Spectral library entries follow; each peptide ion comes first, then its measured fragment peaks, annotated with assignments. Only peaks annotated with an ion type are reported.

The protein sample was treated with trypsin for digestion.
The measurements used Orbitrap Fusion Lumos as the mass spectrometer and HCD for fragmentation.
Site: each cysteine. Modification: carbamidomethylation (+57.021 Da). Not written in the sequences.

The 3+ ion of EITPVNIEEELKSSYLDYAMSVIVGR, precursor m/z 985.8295
169.132	37	PV-CO internal
175.118	30	y1+
197.127	39	PV internal
215.138	94	a2+
225.122	22	b2-H2O+
232.139	31	y2+
243.132	50	b2+
249.158	69	YL-CO internal
277.153	39	YL internal
311.169	53	PVN internal
326.169	60	b3-H2O+
331.207	22	y3+
344.180	19	b3+
424.253	27	PVNI internal
444.291	43	y4+
543.358	26	y5+
630.390	65	y6+
761.430	96	y7+
832.466	79	y8+
995.526	81	y9+
1095.041	20	y19++
1095.534	45	y19++ iso1
1110.551	100	y10+
1200.081	22	y21-NH3++
1208.599	41	y21++
1223.635	70	y11+
1306.657	93	y23++
1357.184	37	y24++
1357.684	75	y24++ iso1
1386.695	32	y12+
1473.740	55	y13+
1560.764	83	y14+
1688.852	26	y15+
1689.859	32	y15+ iso1
Certainty: high

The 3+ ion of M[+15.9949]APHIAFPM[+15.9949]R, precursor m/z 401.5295
110.071	9	imm. H
120.080	51	imm. F
155.081	5	b2-CH4SO+
175.118	51	y1+
178.107	10	y3-CH4SO++
191.084	8	a2+
210.106	11	y3++
252.133	7	b3-CH4SO+
258.155	8	y2-CH4SO+
283.640	4	b5++
322.153	5	y2+
355.207	86	y3-CH4SO+
389.191	100	b4-CH4SO+
419.205	45	y3+
453.189	13	b4+
502.274	59	y4-CH4SO+
566.272	16	b5+
573.311	86	y5-CH4SO+
637.308	22	b6+
686.393	26	y6-CH4SO+
750.391	7	y6+
Certainty: high